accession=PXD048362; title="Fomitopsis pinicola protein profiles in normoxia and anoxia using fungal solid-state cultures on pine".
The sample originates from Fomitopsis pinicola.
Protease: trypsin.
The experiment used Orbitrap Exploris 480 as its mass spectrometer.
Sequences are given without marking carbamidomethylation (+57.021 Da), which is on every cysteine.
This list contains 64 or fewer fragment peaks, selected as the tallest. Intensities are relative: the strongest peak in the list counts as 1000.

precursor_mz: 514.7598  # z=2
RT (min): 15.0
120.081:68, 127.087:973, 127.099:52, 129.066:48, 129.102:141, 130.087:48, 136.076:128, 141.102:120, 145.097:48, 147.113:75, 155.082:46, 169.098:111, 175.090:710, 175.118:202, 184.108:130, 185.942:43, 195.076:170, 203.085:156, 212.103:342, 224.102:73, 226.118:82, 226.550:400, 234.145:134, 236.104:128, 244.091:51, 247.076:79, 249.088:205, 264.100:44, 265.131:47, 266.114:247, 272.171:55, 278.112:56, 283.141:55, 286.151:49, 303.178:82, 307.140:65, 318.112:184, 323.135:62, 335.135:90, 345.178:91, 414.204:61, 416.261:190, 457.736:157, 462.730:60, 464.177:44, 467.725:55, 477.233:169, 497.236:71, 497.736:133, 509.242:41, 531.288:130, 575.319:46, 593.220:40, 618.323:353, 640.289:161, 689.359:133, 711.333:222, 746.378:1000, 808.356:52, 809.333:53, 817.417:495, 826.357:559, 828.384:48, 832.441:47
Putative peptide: NPAGASDLQR [very high, 99%]
PTMs: none | Elemental formula: C41H69N15O16 | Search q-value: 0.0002 | Measured neutral mass: 1027.505 Da
Fragment assignments: 175.118 is y1, 184.108 is a2, 195.076 is b2-17, 212.103 is b2, 226.118 is int. PAG, 265.131 is b3-18, 266.114 is b3-17, 283.141 is b3, 286.151 is y2-17, 303.178 is y2, 323.135 is b4-17, 345.178 is y6^2, 416.261 is y3, 457.736 is y9^2, 531.288 is y4, 618.323 is y5, 689.359 is y6, 746.378 is y7, 817.417 is y8
Looks chimeric with: AMDAYNESK (2+, m/z 514.72): 147.113 is y1, 203.085 is b2, 234.145 is y2, 318.112 is b3, 477.233 is y4, 640.289 is y5, 711.333 is y6, 826.357 is y7